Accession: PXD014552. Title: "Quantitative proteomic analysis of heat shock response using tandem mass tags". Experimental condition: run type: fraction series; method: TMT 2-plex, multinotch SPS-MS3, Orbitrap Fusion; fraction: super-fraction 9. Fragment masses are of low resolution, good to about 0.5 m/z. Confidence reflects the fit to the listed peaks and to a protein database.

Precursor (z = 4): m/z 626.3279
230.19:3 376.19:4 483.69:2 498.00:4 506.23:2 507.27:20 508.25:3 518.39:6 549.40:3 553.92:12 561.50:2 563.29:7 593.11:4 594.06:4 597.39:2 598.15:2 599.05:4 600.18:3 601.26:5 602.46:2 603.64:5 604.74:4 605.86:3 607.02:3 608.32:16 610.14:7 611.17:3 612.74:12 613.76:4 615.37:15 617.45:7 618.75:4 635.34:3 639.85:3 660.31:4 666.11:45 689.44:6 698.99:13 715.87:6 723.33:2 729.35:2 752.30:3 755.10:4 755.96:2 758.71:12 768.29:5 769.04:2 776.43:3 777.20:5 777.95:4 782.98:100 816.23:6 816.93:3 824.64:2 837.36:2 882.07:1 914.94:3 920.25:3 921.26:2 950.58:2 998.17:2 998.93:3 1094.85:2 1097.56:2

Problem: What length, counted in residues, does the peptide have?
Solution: Length: 15 residues.

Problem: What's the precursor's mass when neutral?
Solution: It comes to 2501.282 Da, via (m/z − 1.00728) × 4.

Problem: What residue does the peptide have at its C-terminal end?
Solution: Lysine, written K.

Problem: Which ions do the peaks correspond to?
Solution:
376.19: y1 +K(+229.16)
507.27: y2 +M
553.92: y7++
639.85: y9++ +GD
689.44: y10++ +V
755.10: y11++ +M
914.94: y13++ +C(+57.02)C(+57.02)
612.74: b6++
698.99: b8++ +GD
666.11: b13+++
508.25: y2 isotope

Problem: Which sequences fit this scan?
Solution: (+229.16)-SK(+229.16)C(+57.02)C(+57.02)MVGDRLNTDMK(+229.16)
Estimated probability: 99%
Lower-ranked matches: n/a

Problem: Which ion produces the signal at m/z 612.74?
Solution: What appears at m/z 612.74 is b6++, namely the first 6 residues (SKCCMV), charge 2+.

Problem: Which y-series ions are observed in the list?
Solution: y1, y2, y7, y9, y10, y11 and y13.